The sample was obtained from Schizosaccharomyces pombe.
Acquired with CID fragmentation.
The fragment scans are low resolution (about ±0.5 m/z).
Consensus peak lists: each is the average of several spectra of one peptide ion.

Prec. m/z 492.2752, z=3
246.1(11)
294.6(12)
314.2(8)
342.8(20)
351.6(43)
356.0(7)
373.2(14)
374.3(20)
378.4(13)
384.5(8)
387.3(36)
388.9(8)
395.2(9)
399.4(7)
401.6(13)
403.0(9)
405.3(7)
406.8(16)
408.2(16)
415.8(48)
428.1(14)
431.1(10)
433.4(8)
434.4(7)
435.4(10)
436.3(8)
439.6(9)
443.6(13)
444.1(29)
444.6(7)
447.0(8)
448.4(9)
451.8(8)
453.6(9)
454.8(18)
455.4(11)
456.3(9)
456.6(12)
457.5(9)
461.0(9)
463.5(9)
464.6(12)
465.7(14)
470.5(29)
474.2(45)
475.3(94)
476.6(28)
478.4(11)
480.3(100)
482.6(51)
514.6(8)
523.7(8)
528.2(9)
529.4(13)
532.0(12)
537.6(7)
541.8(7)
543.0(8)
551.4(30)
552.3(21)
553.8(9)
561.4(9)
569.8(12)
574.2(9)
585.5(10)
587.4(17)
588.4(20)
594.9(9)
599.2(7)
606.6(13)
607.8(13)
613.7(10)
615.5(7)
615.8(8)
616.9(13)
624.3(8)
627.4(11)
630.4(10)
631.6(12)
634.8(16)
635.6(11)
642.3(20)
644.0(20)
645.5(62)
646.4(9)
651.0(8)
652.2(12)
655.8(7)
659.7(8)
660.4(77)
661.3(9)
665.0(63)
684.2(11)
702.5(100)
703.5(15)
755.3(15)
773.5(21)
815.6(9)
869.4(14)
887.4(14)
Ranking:
1. TSITEQLGGLTQVK (99%)
Elemental formula: C63H111N17O23
Theoretical neutral mass: 1473.8039 Da
Share of listed intensity explained: 40%
Backbone bonds with an ion: 10 of 13
Protein: Presequence protease, mitochondrial (cym1, O42908)
Position in protein: 716-729
Taxon: Schizosaccharomyces pombe
Order not shown by the fragments: T1-S2, T4-Q6
Interpreted peaks: 351.6 is y7++; 374.3 is y3; 387.3 is b7++; 399.4 is y8-H2O++; 415.8 is b8++; 475.3 is y4; 551.4 is b11++; 587.4 is y11++; 588.4 is y5; 615.5 is b12++; 644.0 is y12++; 645.5 is y6; 646.4 is y6 13C; 660.4 is b6; 661.3 is b6 13C; 665.0 is b13++; 702.5 is y7; 703.5 is y7 13C; 773.5 is b7; 815.6 is y8